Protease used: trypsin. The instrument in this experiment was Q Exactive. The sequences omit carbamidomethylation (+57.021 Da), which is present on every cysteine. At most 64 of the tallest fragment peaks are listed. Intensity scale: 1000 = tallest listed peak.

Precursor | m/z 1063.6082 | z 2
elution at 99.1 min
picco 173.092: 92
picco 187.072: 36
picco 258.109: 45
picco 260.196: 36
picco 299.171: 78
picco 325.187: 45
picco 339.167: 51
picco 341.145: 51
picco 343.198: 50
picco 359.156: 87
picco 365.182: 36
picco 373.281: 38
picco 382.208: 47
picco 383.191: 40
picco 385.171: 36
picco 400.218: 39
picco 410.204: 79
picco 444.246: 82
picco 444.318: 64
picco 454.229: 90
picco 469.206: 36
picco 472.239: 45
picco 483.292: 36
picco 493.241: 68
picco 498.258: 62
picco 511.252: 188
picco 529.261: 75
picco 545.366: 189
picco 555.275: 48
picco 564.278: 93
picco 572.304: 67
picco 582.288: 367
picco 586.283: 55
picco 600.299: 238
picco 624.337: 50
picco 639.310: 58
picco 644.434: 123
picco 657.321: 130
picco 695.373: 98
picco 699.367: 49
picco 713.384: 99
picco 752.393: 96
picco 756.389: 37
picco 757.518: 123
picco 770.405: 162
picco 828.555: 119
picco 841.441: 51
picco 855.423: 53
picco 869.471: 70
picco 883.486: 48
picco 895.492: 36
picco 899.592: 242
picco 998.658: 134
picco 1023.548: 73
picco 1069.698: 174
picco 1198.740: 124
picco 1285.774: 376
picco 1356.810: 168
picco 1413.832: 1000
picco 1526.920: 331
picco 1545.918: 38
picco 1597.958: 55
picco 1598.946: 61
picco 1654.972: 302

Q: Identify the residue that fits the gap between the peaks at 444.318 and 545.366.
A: For a gap of 101.048, the match is threonine (T), with residue mass 101.048.

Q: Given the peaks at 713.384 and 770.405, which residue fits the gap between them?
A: Here the gap is 57.021, a match for glycine (G) with its residue mass of 57.021.

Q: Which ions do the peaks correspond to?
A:
- 260.20: y2
- 373.28: y3
- 444.32: y4
- 545.37: y5
- 644.43: y6
- 757.52: y7
- 828.56: y8
- 899.59: y9
- 998.66: y10
- 1069.70: y11
- 1198.74: y12
- 1285.77: y13
- 1356.81: y14
- 1413.83: y15
- 1526.92: y16
- 1597.96: y17
- 1654.97: y18
- 173.09: b2
- 359.16: b4
- 472.24: b5
- 529.26: b6
- 600.30: b7
- 713.38: b8
- 770.41: b9
- 841.44: b10
- 341.15: b4-H2O
- 454.23: b5-H2O
- 511.25: b6-H2O
- 582.29: b7-H2O
- 695.37: b8-H2O
- 752.39: b9-H2O
- 444.25: a5
- 572.30: a7
- 187.07: internal-EG
- 258.11: internal-AEG
- 299.17: internal-GLGA

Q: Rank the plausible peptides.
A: TAEGLGAIGASEAVAALVTALLK
Estimated confidence: almost certain, 99%
Also possible: none close

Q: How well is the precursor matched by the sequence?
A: Computed m/z 1063.6070, giving +1.1 ppm error.

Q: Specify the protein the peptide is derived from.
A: 2-C-methyl-D-erythritol 2,4-cyclodiphosphate synthase (ispF, A0A0B7GRL2, Treponema phagedenis), residues 134 to 156.

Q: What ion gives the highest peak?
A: m/z 1413.832 is assigned as y15, that is, the last 15 residues (GASEAVAALVTALLK), charge 1+.

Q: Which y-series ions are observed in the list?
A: y2, y3, y4, y5, y6, y7, y8, y9, y10, y11, y12, y13, y14, y15, y16, y17 and y18.